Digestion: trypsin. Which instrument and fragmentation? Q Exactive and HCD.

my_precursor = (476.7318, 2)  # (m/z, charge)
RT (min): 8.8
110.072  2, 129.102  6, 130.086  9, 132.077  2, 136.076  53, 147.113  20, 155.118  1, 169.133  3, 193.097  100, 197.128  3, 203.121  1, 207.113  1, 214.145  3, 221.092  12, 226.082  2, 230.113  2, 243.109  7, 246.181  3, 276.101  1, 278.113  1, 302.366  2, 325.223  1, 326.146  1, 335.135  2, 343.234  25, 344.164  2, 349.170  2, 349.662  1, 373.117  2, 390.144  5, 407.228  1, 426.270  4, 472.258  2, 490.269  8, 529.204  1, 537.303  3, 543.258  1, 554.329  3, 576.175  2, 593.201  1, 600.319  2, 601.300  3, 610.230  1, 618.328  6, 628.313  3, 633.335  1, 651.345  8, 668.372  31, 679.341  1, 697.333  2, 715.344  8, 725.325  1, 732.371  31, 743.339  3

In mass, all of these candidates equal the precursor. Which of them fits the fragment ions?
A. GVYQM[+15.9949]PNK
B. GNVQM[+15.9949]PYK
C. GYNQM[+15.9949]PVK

C fits best. Matches among the b and y ions: 1 for A, 2 for B and 9 for C.

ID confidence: 0.99
Fragment ions: 129.102 (y1-H2O), 130.086 (y1-NH3), 136.076 (immonium Y), 147.113 (y1), 169.133 (internal-PV-CO), 193.097 (a2), 197.128 (internal-PV), 221.092 (b2), 243.109 (internal-NQ), 246.181 (y2), 276.101 (internal-QM[+15.9949]), 278.113 (internal-YN), 325.223 (y3-H2O), 335.135 (b3), 343.234 (y3), 344.164 (internal-M[+15.9949]PV), 390.144 (internal-NQM[+15.9949]), 426.270 (y4-CH4SO), 472.258 (y4-H2O), 490.269 (y4), 554.329 (y5-CH4SO), 593.201 (b5-NH3), 601.300 (y5-NH3), 610.230 (b5), 618.328 (y5), 668.372 (y6-CH4SO), 715.344 (y6-NH3), 732.371 (y6)